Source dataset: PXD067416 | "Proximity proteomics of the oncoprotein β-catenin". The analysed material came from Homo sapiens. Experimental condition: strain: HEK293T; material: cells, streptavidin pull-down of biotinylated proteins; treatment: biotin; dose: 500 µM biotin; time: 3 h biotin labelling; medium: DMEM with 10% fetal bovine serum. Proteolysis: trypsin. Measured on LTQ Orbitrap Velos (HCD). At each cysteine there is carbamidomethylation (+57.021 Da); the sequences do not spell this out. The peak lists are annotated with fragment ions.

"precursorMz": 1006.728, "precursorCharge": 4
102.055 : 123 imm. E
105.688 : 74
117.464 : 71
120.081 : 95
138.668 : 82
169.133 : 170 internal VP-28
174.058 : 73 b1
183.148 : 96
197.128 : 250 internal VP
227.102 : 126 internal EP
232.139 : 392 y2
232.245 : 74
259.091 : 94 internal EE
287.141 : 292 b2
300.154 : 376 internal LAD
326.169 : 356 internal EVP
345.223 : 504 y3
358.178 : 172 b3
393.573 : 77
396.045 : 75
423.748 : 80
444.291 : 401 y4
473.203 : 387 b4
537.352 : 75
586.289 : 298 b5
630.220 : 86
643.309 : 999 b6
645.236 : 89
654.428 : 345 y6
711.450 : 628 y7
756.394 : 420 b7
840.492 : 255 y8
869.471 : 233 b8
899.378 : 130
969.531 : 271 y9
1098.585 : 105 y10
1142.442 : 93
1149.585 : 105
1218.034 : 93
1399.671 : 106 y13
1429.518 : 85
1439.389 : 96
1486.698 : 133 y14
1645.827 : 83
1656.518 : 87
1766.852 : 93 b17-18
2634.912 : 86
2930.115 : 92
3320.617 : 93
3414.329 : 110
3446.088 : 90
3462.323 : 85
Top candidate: (+42.01)-MLADLGLIGTIGEDDEVPVEPESDSGDEEEEGPIVLGR
Conf.: 90%
Modified residues: acetylation on the N-terminus
Chemical formula: C170H271N41O69S
Theoretical neutral mass: 4022.8678 Da
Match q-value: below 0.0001
Species: Homo sapiens
Neutral mass: 4022.883 Da